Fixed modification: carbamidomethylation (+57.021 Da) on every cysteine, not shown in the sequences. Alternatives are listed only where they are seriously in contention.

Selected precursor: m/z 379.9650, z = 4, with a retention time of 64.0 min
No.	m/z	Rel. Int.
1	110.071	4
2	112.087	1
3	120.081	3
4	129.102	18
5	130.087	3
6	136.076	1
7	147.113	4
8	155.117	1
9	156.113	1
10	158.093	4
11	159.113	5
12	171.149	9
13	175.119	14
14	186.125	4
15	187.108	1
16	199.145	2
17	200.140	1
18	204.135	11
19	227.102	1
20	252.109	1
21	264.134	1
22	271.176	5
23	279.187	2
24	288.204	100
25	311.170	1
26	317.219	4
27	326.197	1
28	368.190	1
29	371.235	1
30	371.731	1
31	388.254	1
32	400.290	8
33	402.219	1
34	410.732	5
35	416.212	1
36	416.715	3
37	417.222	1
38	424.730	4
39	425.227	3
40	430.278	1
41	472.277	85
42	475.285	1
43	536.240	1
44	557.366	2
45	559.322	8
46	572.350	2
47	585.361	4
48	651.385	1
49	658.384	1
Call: AKFHHNIPPSALGK (prob. 0.99)
Precursor error: -0.1 ppm | Protein: Large ribosomal subunit protein eL33 (rpl-35A, P49180)
Matched peaks:
y1-H2O 129.102
y2 204.135
y3^2 159.113
y1 147.113
b7^2 424.730
imm(H) 110.071
y3 317.219
y2-H2O 186.125
imm(F) 120.081
y1-NH3 130.087
y6 572.350
b2 200.140
y7-H2O 651.385
y5 475.285
b6^2 368.190
b5^2 311.170
y7-H2O^2 326.197
y2-NH3 187.108
b7-NH3^2 416.212
y4-NH3 371.235
y4 388.254

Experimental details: The sample material stems from Caenorhabditis elegans. Young adult worms sonicated in PTS buffer; biotinylated proteins enriched on streptavidin agarose; reduced, alkylated, trypsin digested, detergent removed, C18 desalted. Conditions of this sample: material: whole animals, neuronal proteins labelled by TurboID; genotype: pkc-1(nj3) loss of function; pan-neuronal TurboID; time: young adult; extract: streptavidin-enriched proteins, total peptides. Protease for the digest: trypsin. Run on Q Exactive HF, fragmented with HCD.